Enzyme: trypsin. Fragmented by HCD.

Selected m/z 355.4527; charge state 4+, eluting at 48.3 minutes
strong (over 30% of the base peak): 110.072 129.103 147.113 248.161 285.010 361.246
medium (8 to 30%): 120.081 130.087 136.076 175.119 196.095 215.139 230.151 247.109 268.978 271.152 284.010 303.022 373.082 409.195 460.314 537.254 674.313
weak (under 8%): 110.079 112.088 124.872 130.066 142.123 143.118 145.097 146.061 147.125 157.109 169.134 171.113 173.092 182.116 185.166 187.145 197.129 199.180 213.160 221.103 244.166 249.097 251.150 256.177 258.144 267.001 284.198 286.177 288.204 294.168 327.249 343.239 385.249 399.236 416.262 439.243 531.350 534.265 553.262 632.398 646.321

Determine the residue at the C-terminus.
Lysine, written K.

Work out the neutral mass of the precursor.
1417.782 Da, obtained as 4 × (m/z − 1.00728).

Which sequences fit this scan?
RHDQHITAVLTK (very strong)

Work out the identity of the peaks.
  147.113 y1+
  248.161 y2+
  361.246 y3+
  460.314 y4+
  531.350 y5+
  632.398 y6+
  294.168 b2+
  409.195 b3+
  537.254 b4+
  674.313 b5+
  129.103 y1-H2O+
  130.087 y1-NH3+
  230.151 y2-H2O+
  196.095 b3-H2O++
  646.321 a5+
  143.118 AV-CO internal
  145.097 TA-CO internal
  171.113 AV internal
  173.092 TA internal
  185.166 VL-CO internal
  187.145 IT-CO internal
  197.129 IT-H2O internal
  213.160 VL internal
  215.139 IT internal
  251.150 HI internal
  284.198 AVL internal
  286.177 ITA internal
  110.072 imm. H
  112.088 imm. R-NH3